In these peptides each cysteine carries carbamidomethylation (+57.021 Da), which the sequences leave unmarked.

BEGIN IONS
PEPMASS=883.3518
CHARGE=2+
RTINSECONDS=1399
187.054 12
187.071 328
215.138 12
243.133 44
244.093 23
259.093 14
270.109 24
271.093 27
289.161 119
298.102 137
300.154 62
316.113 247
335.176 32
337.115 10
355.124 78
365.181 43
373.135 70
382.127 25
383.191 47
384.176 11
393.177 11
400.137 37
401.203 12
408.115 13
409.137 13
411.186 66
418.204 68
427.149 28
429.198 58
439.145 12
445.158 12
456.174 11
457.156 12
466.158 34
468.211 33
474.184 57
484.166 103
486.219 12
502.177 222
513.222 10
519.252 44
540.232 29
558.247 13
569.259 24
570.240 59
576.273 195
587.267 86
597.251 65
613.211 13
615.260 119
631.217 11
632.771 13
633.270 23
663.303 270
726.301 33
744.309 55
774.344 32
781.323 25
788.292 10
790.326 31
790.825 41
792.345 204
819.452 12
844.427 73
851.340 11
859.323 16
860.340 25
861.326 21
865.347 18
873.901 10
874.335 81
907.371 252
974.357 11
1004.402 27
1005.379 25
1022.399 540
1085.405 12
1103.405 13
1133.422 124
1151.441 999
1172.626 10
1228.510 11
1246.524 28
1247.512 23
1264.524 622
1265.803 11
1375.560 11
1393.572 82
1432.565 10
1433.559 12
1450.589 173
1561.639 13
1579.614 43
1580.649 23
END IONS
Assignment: GEEGEIEDDESGTENR (almost certain)
Monoisotopic mass: 1764.6922 Da | Precursor error: -1.8 ppm | Bond coverage: 13 of 15 | Precursor neutral mass: 1764.689 Da | Residues whose order the peaks leave open: G1-E2, N15-R16
Peak labels: {"y2": 289.16, "y3": 418.20, "y4": 519.25, "y5": 576.27, "y6": 663.30, "y7": 792.35, "y8": 907.37, "y9": 1022.40, "y10": 1151.44, "y11": 1264.52, "y11²⁺": 632.77, "y12": 1393.57, "y13": 1450.59, "y14²⁺": 790.33, "b2": 187.07, "b3": 316.11, "b4": 373.14, "b5": 502.18, "b6": 615.26, "b7": 744.31, "b8": 859.32, "b9": 974.36, "b10": 1103.41, "y7-H2O": 774.34, "y9-NH3": 1005.38, "y10-H2O": 1133.42, "y11-H2O": 1246.52, "y11-NH3": 1247.51, "y12-H2O": 1375.56, "y13-H2O": 1432.57, "y13-NH3": 1433.56, "y14-H2O²⁺": 781.32, "b3-H2O": 298.10, "b4-H2O": 355.12, "b5-H2O": 484.17, "b6-H2O": 597.25, "b7-H2O": 726.30, "a5": 474.18, "a6": 587.27, "int. EI-CO": 215.14, "int. EI": 243.13, "int. EN": 244.09, "int. EE": 259.09, "int. GEI": 300.15, "int. EGEI": 429.20, "int. EEGE": 445.16, "y14²⁺ 13C": 790.83}

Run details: Taxon: Homo sapiens. Sample conditions: strain: BT-474; material: cultured breast cancer cells; extract: full proteome, hydrophilic strong anion exchange fractionation; fraction: 24. The experiment used HCD for fragmentation.